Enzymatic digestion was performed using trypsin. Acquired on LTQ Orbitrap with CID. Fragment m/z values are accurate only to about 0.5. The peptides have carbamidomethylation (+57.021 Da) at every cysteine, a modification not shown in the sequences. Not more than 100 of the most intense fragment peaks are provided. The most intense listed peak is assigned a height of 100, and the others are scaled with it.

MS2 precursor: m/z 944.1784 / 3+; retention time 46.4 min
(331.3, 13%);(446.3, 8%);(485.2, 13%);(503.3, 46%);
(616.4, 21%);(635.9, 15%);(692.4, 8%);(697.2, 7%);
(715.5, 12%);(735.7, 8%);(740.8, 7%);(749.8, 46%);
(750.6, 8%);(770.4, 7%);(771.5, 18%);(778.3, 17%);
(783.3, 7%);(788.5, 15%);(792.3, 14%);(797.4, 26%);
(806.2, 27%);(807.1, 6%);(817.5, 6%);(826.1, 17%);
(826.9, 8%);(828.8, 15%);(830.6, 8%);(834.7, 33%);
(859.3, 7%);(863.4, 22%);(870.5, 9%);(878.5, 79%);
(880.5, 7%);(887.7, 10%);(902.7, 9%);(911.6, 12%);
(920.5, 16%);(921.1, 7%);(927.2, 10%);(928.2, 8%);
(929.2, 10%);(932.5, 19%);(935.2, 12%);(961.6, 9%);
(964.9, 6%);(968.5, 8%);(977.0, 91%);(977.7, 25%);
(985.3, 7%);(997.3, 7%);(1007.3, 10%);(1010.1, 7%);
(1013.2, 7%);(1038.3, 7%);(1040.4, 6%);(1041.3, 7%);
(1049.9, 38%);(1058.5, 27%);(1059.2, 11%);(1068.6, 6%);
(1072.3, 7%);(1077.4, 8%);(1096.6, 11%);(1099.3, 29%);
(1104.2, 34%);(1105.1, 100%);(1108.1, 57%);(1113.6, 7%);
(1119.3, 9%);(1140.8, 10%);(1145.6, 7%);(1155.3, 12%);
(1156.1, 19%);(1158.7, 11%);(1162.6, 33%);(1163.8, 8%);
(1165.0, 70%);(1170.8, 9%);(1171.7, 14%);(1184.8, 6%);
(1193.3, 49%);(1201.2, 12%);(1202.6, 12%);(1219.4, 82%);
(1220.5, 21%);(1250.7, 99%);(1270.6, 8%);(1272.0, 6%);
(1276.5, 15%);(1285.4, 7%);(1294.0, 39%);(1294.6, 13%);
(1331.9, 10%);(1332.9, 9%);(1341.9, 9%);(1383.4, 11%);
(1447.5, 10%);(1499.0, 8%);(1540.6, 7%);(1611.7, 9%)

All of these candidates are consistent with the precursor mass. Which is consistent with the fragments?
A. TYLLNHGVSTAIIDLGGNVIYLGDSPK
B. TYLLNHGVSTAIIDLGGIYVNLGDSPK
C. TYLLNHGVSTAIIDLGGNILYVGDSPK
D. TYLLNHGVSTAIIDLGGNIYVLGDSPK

Option D.

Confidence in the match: confident
Fragment ions: {"331.3": "y3", "446.3": "y4", "503.3": "y5", "616.4": "y6", "635.9": "b12²⁺", "692.4": "b13²⁺", "715.5": "y7 or y14-H2O²⁺", "749.8": "b14²⁺", "826.1": "b16-H2O²⁺", "834.7": "b16²⁺", "870.5": "a8", "878.5": "y8", "880.5": "b8-H2O", "911.6": "b18-H2O²⁺", "920.5": "b18²⁺", "977.0": "b19²⁺", "1058.5": "b20²⁺ or a10", "1068.6": "b10-H2O", "1099.3": "b21-H2O²⁺", "1108.1": "b21²⁺", "1113.6": "y22²⁺", "1145.6": "y11-NH3", "1162.6": "y11", "1165.0": "b22²⁺", "1170.8": "y23²⁺", "1193.3": "b23²⁺", "1202.6": "y12-NH3", "1250.7": "b24²⁺", "1270.6": "b12", "1285.4": "b25-H2O²⁺", "1294.0": "b25²⁺"}